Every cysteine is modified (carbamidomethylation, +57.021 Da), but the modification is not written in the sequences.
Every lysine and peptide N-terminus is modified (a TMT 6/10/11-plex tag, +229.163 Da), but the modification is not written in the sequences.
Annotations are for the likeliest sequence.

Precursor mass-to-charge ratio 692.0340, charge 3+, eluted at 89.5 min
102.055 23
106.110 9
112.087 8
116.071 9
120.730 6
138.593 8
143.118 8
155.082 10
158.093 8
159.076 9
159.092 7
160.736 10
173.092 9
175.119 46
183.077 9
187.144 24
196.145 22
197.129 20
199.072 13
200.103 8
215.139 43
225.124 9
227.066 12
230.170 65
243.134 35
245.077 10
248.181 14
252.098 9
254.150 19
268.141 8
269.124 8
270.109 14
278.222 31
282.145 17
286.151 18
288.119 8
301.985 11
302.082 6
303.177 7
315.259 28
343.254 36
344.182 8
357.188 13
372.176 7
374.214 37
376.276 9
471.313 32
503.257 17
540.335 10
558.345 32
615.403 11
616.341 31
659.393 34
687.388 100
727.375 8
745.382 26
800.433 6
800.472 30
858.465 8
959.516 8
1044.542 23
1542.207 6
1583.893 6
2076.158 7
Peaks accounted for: 687.388 [b4], 230.170 [tag ion], 175.119 [y1], 215.139 [int TI], 374.214 [y3], 343.254 [b1], 243.134 [int EL], 659.393 [a4], 471.313 [b2], 558.345 [b3], 616.341 [y5], 800.472 [b5], 315.259 [a1], 745.382 [y6], 187.144 [int TI-CO], 102.055 [imm(E)], 1044.542 [b7], 197.129 [int TI-H2O], 286.151 [y2-NH3], 503.257 [y4], 270.109 [int DAT-H2O], 357.188 [y3-NH3], 227.066 [int ED-H2O], 155.082 [int AT-H2O], 540.335 [b3-H2O], 245.077 [int ED], 173.092 [int AT], 225.124 [int EL-H2O], 200.103 [int AQ], 344.182 [int TIE], 288.119 [int DAT], 727.375 [y6-H2O], 158.093 [y1-NH3], 858.465 [y7], 959.516 [y8], 112.087 [imm(R-NH3)], 372.176 [int ELE], 303.177 [y2]
Top hit: IQSELEDATIELEAQR, 99%
Chemical formula: C85[13C]4H149N22[15N]O33 | Theoretical neutral mass: 2073.0793 Da | Precursor mass error: +0.4 ppm | Intensity explained: 76% | Protein match: Myosin heavy chain, non-muscle (zip, Q99323) | Protein's organism: Drosophila melanogaster | Order not shown by the fragments: E6-D7

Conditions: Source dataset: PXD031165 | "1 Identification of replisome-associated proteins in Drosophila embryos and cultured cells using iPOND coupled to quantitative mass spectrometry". The sample was sourced from Drosophila melanogaster. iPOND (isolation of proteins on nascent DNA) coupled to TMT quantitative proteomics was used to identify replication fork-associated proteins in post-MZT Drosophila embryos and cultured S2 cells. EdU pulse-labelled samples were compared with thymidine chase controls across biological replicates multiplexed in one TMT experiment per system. The digestion used trypsin. Frag. method: HCD.